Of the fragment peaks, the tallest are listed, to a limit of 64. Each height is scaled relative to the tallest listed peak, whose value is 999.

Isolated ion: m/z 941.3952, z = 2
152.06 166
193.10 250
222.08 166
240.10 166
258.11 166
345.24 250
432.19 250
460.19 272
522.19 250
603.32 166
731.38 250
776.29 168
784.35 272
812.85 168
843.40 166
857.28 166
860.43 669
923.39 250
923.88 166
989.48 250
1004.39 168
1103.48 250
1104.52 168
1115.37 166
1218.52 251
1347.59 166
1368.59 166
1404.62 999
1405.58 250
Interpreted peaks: 345.24 -> y3, 603.32 -> y5, 731.38 -> y6, 860.43 -> y7, 989.48 -> y8, 1103.48 -> y9, 1218.52 -> y10, 1347.59 -> y11, 1404.62 -> y12, 784.35 -> y13++, 812.85 -> y14++, 258.11 -> b2, 843.40 -> y7-NH3, 240.10 -> b2-H2O, 460.19 -> b4-H2O, 1004.39 -> b9-H2O
Candidate: EQGYGEDNEEQEEGLR (fairly confident)
Elemental formula: C75H112N22O35 | Calculated mass: 1880.7660 Da | Error: +5.2 ppm | Share of listed intensity explained: 64% | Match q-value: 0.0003 | Protein match: HTH-type transcriptional regulator KdgR (kdgR, P76268) | Location: 192-207 | Neutral mass: 1880.776 Da | Residues whose order the peaks leave open: E1-Q2, G14-R16

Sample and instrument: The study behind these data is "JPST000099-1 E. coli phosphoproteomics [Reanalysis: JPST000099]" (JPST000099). Taxon: Escherichia coli. Conditions of this sample: extract: phosphopeptide enrichment. The protease used was trypsin. Recorded on TripleTOF 5600.